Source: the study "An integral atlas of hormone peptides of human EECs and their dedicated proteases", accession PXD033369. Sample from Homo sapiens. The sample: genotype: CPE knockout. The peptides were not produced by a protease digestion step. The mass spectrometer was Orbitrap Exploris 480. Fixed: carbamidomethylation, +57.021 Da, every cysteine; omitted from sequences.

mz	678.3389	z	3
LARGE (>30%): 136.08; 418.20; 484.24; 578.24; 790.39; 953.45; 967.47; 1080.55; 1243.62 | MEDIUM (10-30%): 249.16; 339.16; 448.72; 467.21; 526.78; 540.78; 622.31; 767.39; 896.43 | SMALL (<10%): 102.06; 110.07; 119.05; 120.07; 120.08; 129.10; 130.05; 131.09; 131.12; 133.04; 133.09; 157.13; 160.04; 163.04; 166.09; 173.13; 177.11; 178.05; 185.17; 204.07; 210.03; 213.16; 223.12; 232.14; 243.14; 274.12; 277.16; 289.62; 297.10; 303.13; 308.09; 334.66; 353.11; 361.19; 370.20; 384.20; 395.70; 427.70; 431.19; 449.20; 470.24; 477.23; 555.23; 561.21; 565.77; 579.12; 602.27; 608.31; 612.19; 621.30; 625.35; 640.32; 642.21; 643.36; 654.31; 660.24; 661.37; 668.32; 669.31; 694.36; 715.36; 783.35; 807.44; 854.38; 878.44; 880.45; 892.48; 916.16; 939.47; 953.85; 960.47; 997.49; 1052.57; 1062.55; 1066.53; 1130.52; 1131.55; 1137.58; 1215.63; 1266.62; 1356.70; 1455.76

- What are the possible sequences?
  LCGSHLVEALYLVCGERG
Estimated probability: 0.99
Not ruled out: none

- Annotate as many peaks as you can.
  y2 232.14
y3 361.19
y4 418.20
y5 578.24
y5^2 289.62
y6^2 339.16
y7 790.39
y7^2 395.70
y8 953.45
y8^2 477.23
y9 1066.53
y10 1137.58
y11 1266.62
y16^2 880.45
y17^2 960.47
b2 274.12
b5 555.23
b6 668.32
b6^2 334.66
b7 767.39
b7^2 384.20
b8 896.43
b8^2 448.72
b9 967.47
b9^2 484.24
b10 1080.55
b10^2 540.78
b11 1243.62
b11^2 622.31
b12 1356.70
b13 1455.76
y5-NH3 561.21
b10-H2O 1062.55
a9 939.47
a11 1215.63
int LV-CO 185.17
int LV 213.16
int LY-CO 249.16
int LY 277.16
Imm-E 102.06
Imm-H 110.07
Imm-C(cam) 133.04
Imm-Y 136.08

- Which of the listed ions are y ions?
  y2, y3, y4, y5, y6, y7, y8, y9, y10, y11, y16 and y17.

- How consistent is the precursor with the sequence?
  The theoretical m/z is 678.3363, which gives an error of +3.9 ppm.